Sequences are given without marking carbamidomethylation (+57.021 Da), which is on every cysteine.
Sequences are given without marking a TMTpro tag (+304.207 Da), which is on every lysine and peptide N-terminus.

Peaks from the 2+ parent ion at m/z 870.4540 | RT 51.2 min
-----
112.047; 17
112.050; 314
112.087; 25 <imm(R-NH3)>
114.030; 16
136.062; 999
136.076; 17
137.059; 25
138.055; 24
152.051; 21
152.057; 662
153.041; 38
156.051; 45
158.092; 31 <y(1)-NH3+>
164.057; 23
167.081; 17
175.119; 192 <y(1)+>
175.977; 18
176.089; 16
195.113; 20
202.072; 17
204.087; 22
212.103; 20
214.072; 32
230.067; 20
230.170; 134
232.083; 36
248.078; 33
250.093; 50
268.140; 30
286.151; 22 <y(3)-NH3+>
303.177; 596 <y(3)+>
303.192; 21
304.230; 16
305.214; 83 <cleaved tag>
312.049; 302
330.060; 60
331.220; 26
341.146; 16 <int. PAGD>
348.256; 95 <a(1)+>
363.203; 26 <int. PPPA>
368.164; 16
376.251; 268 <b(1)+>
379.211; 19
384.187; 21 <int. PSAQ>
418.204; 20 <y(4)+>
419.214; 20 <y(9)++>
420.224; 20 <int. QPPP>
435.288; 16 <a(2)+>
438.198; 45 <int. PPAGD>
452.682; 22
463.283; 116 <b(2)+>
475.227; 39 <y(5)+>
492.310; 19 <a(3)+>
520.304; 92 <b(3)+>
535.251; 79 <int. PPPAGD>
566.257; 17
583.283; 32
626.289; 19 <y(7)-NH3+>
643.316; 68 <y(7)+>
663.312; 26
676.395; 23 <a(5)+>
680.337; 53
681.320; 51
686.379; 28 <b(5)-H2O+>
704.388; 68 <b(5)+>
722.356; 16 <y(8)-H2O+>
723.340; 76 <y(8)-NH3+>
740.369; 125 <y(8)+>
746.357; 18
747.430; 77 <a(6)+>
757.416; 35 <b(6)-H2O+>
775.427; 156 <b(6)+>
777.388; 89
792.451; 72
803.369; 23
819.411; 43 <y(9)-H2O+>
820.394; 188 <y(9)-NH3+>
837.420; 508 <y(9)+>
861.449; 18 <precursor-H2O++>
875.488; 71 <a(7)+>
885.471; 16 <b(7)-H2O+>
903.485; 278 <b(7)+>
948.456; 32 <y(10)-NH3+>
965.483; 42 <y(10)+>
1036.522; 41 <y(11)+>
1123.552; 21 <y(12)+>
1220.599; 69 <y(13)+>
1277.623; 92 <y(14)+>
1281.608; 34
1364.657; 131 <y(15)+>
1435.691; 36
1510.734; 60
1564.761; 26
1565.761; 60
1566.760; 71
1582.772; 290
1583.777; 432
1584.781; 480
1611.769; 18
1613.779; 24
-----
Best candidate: ASGPSAQPPPAGDGAR
Confidence: 0.99
Could also be: n/a
Modifications: only the fixed ones
Share of listed intensity explained: 45%
Bonds covered: 13 of 15
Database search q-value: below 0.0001
Organism: Homo sapiens
Neutral mass: 1738.893 Da

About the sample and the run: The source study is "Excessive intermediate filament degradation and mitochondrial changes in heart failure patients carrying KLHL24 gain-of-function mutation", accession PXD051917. The sample was sourced from Homo sapiens. The peptides come from proteins digested with trypsin. Tandem mass spectra were obtained on Orbitrap Exploris 480 by means of HCD fragmentation.